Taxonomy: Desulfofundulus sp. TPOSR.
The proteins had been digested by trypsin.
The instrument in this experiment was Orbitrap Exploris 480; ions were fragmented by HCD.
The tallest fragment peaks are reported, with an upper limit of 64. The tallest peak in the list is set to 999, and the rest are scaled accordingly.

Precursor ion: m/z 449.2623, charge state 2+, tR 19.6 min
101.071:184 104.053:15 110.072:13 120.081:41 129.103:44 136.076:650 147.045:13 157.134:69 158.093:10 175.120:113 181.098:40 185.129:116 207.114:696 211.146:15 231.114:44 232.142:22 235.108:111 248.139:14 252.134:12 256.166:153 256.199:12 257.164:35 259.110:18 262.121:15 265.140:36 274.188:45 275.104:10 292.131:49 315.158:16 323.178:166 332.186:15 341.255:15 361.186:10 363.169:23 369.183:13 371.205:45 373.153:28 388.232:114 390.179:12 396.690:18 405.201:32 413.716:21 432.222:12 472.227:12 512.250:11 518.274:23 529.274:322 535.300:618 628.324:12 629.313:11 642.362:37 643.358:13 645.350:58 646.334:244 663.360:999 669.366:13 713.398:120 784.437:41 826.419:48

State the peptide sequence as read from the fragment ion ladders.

Given a precursor m/z of 449.2623 and a charge of 2+, the neutral mass equals 896.510 Da.

The y ions, taken from the C-terminus, build up from water plus a proton (19.018):
y1 175.120: +156.102 = R
y2 232.142: +57.022 = G
y3 361.186: +129.044 = E
y4 432.222: +71.036 = A
y5 529.274: +97.052 = P
y6 642.362: +113.088 = L/I
y7 713.398: +71.036 = A
y8 784.437: +71.039 = A
From the final y ion to the full peptide (MH+): 113.08 = L/I

b ladder (N-terminus first), start = proton (1.007):
b2 185.129: +184.122 = a gap consistent with A + L/I
b3 256.166: +71.037 = A

Match = LAALPAEGR, mass (calc.) = 896.508 Da. Telling L from I takes more than these masses.

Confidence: high, 99%
Labelled peaks: 157.134 a2 | 158.093 y1-NH3 | 175.120 y1 | 185.129 b2 | 232.142 y2 | 256.166 b3 | 265.140 y5^2 | 361.186 y3 | 432.222 y4 | 512.250 y5-NH3 | 529.274 y5 | 642.362 y6 | 713.398 y7 | 784.437 y8